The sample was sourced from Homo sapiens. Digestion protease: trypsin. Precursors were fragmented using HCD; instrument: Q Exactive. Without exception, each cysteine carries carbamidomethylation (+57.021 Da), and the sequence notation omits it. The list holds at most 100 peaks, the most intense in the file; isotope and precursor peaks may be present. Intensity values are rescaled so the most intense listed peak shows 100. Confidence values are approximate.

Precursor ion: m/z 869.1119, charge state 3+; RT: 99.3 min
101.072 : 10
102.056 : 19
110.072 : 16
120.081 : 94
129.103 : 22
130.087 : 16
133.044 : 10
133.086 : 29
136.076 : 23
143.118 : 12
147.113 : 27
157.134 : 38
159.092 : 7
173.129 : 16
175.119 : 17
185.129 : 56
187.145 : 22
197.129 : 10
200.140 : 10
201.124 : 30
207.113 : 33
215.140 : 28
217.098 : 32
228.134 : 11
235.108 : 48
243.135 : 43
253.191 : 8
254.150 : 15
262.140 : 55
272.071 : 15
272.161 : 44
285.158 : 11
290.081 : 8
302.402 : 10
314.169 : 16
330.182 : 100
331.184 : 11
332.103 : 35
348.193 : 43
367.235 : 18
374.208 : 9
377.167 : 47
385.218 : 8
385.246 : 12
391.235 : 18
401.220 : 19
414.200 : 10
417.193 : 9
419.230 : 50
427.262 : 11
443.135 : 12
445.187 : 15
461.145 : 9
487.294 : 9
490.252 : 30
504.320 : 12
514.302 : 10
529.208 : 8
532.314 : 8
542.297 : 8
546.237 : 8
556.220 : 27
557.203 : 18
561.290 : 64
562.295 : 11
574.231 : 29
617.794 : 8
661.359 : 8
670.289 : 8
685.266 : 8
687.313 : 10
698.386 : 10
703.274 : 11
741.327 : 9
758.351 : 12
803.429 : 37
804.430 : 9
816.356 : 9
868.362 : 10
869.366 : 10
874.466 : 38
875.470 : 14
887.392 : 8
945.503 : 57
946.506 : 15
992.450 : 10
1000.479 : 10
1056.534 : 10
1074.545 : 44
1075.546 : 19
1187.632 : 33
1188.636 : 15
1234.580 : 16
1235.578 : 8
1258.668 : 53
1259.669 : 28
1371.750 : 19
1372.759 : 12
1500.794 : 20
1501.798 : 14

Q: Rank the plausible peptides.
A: FSLALECGNIEIALEAAK[+114.0429]ALDDK
Confidence in the match: near certain, 99%

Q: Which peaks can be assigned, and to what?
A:
immonium E 102.056
immonium F 120.081
y1-H2O 129.103
y1-NH3 130.087
immonium C(cam) 133.044
y1 147.113
internal LA-CO 157.134
internal SL-CO 173.129
internal LA 185.129
internal NI-CO 200.140
internal SL 201.124
a2 207.113
internal LE-CO 215.140
b2-H2O 217.098
internal NI 228.134
b2 235.108
internal LE 243.135
internal SLA-H2O 254.150
y2 262.140
internal EC-H2O 272.071
internal SLA 272.161
internal GNI 285.158
internal EC 290.081
internal ALE 314.169
b3-H2O 330.182
b3-H2O iso1 331.184
internal CGN 332.103
b3 348.193
y3 377.167
internal AAK[+114.0429] 385.218
internal SLAL 385.246
a4 391.235
b4-H2O 401.220
internal GNIE 414.200
b4 419.230
internal CGNI 445.187
internal ECGN 461.145
y4 490.252
a5 504.320
b5-H2O 514.302
b5 532.314
internal K[+114.0429]ALD 542.297
y5 561.290
y5 iso1 562.295
b6 661.359
y6 803.429
y6 iso1 804.430
y7 874.466
y7 iso1 875.470
y8 945.503
y8 iso1 946.506
b9 992.450
y9-H2O 1056.534
y9 1074.545
y9 iso1 1075.546
y10 1187.632
y10 iso1 1188.636
b11 1234.580
b11 iso1 1235.578
y11 1258.668
y11 iso1 1259.669
y12 1371.750
y12 iso1 1372.759
y13 1500.794
y13 iso1 1501.798

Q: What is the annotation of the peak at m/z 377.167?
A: The ion at m/z 377.167 is y3, corresponding to the last 3 residues (DDK), charge 1+.

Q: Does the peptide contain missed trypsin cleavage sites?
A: No missed sites.

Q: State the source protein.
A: Coatomer subunit alpha (COPA, P53621), residues 649 to 671.